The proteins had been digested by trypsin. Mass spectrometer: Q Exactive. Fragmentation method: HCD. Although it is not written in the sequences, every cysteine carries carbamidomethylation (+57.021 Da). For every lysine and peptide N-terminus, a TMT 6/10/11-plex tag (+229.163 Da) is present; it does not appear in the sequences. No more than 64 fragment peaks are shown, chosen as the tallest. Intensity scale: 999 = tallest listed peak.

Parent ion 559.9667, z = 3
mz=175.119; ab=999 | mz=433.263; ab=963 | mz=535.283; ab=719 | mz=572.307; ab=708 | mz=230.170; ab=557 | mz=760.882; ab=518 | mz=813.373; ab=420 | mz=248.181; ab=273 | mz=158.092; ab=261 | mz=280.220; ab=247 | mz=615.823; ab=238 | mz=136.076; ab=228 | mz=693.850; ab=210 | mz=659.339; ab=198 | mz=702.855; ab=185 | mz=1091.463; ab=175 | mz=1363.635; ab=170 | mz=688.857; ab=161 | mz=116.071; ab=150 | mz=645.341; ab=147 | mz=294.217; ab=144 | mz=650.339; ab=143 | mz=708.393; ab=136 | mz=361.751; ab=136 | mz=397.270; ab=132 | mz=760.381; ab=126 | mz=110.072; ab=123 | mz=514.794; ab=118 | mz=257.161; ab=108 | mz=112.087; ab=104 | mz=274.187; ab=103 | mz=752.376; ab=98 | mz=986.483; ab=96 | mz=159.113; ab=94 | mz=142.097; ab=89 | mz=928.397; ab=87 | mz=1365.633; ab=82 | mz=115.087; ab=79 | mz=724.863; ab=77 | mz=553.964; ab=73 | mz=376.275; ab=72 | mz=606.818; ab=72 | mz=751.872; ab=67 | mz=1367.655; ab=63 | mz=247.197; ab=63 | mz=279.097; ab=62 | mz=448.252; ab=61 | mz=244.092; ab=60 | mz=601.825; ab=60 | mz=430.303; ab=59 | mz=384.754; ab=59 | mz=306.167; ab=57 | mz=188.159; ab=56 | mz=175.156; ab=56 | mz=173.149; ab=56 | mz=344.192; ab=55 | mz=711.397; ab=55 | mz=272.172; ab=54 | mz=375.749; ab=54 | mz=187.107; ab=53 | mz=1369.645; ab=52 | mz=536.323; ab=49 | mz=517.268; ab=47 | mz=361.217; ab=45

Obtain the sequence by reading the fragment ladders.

With a charge of 3+, the precursor at m/z 559.9667 amounts to 1676.878 Da as a neutral molecule.

The y-ion series, read from the C-terminus, with a start of 19.018 (water plus a proton):
y1 175.119: +156.101 = R
y2 274.187: +99.068 = V
y3 361.217: +87.030 = S
y4 448.252: +87.035 = S
y5 535.283: +87.031 = S
y7 813.373: +278.090 = a gap that may be D + Y, or F + M, or M + M(+15.99) (this step gives no order)
y8 928.397: +115.024 = D
y9 1091.463: +163.066 = Y
Step from the last y ion to MH+: 586.42 = K(+229.16) with the terminal +229.16

Result: KYD{278.090}SSSVR, incomplete where a mass is shown.

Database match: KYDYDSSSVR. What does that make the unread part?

278.090 Da is YD, whose residues add up to 278.090.
The peptide's calculated mass is 1676.878 Da.

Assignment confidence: high
Fragment matches:
| m/z | ion |
|---|---|
| 175.119 | y1 |
| 274.187 | y2 |
| 361.217 | y3 |
| 448.252 | y4 |
| 535.283 | y5 |
| 813.373 | y7 |
| 928.397 | y8 |
| 1091.463 | y9 |
| 294.217 | b1^2+ |
| 375.749 | b2^2+ |
| 433.263 | b3^2+ |
| 514.794 | b4^2+ |
| 572.307 | b5^2+ |
| 615.823 | b6^2+ |
| 659.339 | b7^2+ |
| 702.855 | b8^2+ |
| 158.092 | y1-NH3 |
| 257.161 | y2-NH3 |
| 344.192 | y3-NH3 |
| 517.268 | y5-H2O |
| 606.818 | b6-H2O^2+ |
| 650.339 | b7-H2O^2+ |
| 693.850 | b8-H2O^2+ |
| 553.964 | parent-H2O^3+ |
| 159.113 | SV-CO internal |
| 187.107 | SV internal |
| 279.097 | YD internal |
| 112.087 | Imm-R-NH3 |
| 136.076 | Imm-Y |
| 230.170 | intact tag |